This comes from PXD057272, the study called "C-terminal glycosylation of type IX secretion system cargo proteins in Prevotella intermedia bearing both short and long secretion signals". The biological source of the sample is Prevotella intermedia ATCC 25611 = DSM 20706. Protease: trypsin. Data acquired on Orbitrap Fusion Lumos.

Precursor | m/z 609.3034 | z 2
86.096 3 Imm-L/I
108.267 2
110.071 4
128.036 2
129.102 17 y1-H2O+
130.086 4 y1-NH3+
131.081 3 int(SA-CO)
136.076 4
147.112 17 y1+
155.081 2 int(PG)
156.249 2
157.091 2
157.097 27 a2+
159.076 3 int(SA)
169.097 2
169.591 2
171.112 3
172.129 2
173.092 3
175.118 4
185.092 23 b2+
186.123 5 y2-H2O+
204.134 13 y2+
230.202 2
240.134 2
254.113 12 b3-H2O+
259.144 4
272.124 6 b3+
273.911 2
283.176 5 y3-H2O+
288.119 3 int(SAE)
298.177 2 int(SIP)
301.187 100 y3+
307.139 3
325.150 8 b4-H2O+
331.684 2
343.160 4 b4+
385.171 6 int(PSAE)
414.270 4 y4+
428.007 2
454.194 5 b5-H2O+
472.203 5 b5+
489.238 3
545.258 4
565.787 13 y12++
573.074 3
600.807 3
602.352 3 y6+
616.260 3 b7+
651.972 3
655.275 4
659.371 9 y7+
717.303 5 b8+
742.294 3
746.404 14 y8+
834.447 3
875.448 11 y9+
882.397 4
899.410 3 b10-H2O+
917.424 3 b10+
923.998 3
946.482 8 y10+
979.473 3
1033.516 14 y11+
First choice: SPSAESGTSIPGK
How sure: 0.99
Could also be: -
PTMs: none; Chemical formula: C50H84N14O21; Monoisotopic mass: 1216.5935 Da; Error: -1.1 ppm; Bond coverage: 12 of 12